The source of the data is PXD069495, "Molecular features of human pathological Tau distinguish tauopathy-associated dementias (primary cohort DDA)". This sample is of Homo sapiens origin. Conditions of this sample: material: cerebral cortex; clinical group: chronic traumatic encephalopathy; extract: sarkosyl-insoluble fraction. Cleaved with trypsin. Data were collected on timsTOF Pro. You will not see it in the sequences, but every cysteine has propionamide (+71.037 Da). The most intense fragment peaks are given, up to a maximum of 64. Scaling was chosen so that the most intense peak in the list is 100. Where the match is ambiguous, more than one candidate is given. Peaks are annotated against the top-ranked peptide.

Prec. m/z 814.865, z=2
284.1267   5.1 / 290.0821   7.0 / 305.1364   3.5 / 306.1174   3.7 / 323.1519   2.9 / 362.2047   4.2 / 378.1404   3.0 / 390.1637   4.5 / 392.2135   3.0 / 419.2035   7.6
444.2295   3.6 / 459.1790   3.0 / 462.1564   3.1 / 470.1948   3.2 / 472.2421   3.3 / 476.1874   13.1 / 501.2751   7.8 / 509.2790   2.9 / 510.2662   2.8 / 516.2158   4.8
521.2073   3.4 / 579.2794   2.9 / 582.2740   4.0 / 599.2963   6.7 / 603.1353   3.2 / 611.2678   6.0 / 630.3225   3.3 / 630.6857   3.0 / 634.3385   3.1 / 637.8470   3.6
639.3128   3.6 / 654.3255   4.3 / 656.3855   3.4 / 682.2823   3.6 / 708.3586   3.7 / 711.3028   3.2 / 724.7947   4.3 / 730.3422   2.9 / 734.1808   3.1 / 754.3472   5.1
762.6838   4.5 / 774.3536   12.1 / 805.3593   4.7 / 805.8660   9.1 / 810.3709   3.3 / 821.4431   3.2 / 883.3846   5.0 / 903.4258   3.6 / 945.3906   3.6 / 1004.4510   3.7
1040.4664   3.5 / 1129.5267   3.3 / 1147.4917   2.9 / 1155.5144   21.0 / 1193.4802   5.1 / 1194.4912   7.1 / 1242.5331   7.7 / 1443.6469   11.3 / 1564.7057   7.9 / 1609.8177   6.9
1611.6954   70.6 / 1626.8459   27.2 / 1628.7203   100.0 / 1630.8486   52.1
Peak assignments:
1628.72,prec+
1443.65,y11+
805.87,prec-H2O++
419.20,b4-NH3+
1194.49,y9+ isotope
599.30,b5+
1193.48,y9+
754.35,y6+
883.38,y7+
362.20,y3+
582.27,b5-NH3+
306.12,b3-NH3+
305.14,b3-H2O+
509.28,y4+
323.15,b3+
Assignment: QGHIYM(ox)EMNFTNK 0.70 or QGHIYMEM(ox)NFTNK 0.20
These differ only in where the modification sits.
Protein match: AP-2 complex subunit beta (AP2B1, P63010); Position in protein: 733-745; Measured neutral mass: 1627.715 Da